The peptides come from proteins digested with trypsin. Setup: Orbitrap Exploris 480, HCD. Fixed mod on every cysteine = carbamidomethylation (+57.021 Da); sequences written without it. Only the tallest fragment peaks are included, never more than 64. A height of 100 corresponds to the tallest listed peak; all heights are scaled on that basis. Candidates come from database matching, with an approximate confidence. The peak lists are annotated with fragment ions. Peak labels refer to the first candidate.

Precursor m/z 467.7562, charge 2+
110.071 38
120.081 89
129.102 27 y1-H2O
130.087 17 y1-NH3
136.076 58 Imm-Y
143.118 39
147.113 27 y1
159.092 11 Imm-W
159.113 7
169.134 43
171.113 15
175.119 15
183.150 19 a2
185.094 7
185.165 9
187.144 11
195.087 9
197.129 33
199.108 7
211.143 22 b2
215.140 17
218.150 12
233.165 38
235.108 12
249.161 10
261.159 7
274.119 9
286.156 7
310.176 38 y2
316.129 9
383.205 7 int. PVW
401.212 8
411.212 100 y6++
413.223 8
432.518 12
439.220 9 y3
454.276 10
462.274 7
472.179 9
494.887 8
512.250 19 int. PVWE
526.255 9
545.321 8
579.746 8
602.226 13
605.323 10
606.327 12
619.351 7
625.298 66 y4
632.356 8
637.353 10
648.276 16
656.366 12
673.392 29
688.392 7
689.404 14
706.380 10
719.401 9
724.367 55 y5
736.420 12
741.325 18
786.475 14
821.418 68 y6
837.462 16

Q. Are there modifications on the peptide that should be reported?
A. None.

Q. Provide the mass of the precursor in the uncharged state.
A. 933.498 Da, the result of (m/z minus 1.00728) times 2.

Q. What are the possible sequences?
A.
#1 LPVWEYK (near certain, 99%)

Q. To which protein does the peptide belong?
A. ATP-dependent RNA helicase DHX15 (Dhx15, O35286), residues 137 to 143.

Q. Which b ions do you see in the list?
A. b2.